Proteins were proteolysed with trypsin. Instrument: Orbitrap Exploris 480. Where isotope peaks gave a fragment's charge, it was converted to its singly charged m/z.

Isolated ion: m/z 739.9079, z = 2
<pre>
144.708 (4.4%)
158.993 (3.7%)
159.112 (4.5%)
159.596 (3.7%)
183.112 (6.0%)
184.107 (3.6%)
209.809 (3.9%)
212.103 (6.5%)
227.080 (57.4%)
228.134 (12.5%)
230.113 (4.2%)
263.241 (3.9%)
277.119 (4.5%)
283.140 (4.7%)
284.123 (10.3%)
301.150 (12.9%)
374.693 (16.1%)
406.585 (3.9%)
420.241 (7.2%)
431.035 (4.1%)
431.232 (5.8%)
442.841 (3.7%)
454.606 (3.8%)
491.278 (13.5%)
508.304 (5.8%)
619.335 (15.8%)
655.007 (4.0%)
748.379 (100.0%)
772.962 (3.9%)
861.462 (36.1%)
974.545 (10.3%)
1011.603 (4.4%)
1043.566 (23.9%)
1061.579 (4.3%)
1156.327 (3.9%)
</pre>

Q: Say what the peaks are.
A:
748.38: b4
861.46: b5
1043.57: b7-H2O
619.34: b3
491.28: b2
301.15: y3-H2O
228.13: internal VQ
974.55: b6
420.24: b1
212.10: internal QT-H2O
1061.58: b7
230.11: internal QT

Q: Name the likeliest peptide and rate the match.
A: {"[+304.2071]-DAQELLSVQTA": "confident, 99%"}

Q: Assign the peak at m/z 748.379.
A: m/z 748.379 is identified as b4, representing the first 4 residues (DAQE), charge 1+.

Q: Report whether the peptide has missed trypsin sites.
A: No, none.

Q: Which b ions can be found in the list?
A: b1, b2, b3, b4, b5, b6 and b7.

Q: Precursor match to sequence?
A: Calculated m/z: 739.9047; error: +4.3 ppm.